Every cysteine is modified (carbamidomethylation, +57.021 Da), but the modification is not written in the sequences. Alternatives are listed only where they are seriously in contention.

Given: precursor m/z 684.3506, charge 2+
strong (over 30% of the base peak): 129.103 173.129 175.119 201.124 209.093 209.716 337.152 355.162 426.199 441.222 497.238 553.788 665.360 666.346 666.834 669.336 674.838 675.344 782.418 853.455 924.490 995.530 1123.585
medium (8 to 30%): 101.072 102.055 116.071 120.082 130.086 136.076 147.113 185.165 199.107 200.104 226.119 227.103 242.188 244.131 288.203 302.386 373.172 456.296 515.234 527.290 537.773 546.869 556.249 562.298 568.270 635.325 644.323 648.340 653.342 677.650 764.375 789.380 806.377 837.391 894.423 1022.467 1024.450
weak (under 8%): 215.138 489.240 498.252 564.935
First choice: (+42.01)-TTQAAAIIDHER
Estimated confidence: high, 99%
Modified residues: acetylation on the N-terminus | Theoretical neutral mass: 1366.6841 Da | Precursor error: +1.9 ppm | Explained intensity: 50% | Bond coverage: 9 of 11 | From protein: Serine/threonine-protein kinase MRCK alpha (CDC42BPA, Q5VT25) | Position in protein: 1229-1240 | Organism: Homo sapiens | Precursor neutral mass: 1366.687 Da | Order not fixed by the main ion series: T1-T2, H10-E11
Marked peaks: 101.072 Imm-Q, 102.055 Imm-E, 116.071 a1, 175.119 y1, 200.104 internal QA, 227.103 b2-H2O, 355.162 b3-H2O, 373.172 b3, 426.199 b4-H2O, 441.222 y3, 497.238 b5-H2O, 553.788 y10-NH3++, 556.249 y4, 562.298 y10++, 568.270 b6-H2O, 669.336 y5, 675.344 precursor-H2O++, 782.418 y6, 853.455 y7, 924.490 y8, 995.530 y9, 1123.585 y10

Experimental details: Organism: Homo sapiens. The digesting enzyme was trypsin. Ion dissociation was performed by HCD.